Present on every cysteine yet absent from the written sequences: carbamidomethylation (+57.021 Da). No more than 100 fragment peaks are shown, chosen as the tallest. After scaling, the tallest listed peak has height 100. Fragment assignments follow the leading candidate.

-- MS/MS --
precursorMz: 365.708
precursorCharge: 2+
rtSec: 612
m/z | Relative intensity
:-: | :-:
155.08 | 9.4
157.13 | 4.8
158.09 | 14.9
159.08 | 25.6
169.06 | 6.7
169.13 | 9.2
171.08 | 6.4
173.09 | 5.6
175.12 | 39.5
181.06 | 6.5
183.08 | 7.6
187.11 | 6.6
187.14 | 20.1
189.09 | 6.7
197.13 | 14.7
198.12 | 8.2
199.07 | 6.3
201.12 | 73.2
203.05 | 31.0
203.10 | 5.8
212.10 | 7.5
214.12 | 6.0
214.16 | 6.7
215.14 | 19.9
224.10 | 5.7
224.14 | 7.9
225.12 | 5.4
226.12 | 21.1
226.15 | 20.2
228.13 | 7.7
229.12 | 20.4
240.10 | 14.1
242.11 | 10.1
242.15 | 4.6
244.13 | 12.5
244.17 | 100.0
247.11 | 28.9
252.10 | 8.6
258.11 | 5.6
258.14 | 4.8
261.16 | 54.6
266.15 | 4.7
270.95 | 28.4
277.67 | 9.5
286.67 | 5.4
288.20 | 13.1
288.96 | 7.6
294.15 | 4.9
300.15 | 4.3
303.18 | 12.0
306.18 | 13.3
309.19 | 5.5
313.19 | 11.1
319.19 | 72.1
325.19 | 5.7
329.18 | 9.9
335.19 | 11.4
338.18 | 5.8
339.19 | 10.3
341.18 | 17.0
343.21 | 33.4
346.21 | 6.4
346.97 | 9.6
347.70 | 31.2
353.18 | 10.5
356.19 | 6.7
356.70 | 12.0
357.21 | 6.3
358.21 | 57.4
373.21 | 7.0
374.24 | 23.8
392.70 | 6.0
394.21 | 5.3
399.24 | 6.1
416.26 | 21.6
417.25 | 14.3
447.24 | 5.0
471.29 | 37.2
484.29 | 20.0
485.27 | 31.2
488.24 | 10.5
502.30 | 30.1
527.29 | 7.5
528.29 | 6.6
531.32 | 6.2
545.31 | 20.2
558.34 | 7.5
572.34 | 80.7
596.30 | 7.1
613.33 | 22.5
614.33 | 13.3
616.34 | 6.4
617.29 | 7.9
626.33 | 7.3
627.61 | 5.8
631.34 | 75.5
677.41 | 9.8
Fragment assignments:
244.17	y2 +PK
358.21	y3 +N
471.29	y4 +I
572.34	y5 +T
286.67	y5^2+
159.08	b2 +GT
373.21	b4 +TI
226.15	y2-H2O
341.18	y3-NH3
277.67	y5-H2O^2+
242.11	b3-H2O
356.70	precursor-H2O^2+
329.18	internal TIN
Rank 1: GTTINPK, 0.80; none of these, 0.20
Neutral mass: 729.401 Da

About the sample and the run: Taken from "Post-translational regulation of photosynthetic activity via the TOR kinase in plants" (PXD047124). Material from Nicotiana benthamiana was analysed. Conditions of this sample: material: leaf; treatment: biotin labelling; time: 2 h; extract: streptavidin enrichment of biotinylated proteins. The sample was digested using trypsin. The instrument in this experiment was Q Exactive; ions were fragmented by HCD.